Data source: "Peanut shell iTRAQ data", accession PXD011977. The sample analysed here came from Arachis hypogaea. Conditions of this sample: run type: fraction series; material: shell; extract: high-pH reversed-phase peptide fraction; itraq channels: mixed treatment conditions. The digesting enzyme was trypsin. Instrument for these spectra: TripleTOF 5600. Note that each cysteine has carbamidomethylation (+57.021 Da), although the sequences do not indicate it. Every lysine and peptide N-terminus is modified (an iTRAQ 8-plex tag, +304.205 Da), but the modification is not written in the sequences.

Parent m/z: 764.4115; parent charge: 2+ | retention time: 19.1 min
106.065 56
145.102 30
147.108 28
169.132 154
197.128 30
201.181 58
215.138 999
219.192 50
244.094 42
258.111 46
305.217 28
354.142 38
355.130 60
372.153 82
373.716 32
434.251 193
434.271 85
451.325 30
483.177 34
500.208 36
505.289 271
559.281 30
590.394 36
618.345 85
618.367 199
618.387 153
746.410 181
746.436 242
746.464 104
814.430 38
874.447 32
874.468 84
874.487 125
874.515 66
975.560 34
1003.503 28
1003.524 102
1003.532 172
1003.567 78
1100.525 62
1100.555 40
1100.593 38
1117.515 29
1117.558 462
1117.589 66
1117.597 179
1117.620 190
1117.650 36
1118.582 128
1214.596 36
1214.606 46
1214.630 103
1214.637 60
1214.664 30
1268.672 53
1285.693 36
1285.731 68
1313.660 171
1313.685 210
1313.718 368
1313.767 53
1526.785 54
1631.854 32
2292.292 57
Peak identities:
  215.138 y2 +PV
  434.251 b1 +E
  505.289 b2 +A
  618.367 b3 +L
  746.436 b4 +Q
  874.487 b5 +Q
  1003.532 b6 +E
  1117.589 b7 +N
  1214.630 b8 +P
  1313.685 b9 +V
  197.128 y2-H2O
  1100.555 b7-NH3
  1285.693 a9
  500.208 QQEN internal
Top hit: EALQQENPVPV (very high, 99%)
Modified residues: only the fixed ones; Molecular formula: C60[13C]7H110N17[15N]O22; Calculated monoisotopic mass: 1526.8247 Da; Share of listed intensity explained: 40%; Bond coverage: 9 of 10; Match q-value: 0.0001; Protein's organism: Arachis hypogaea; Measured neutral mass: 1526.808 Da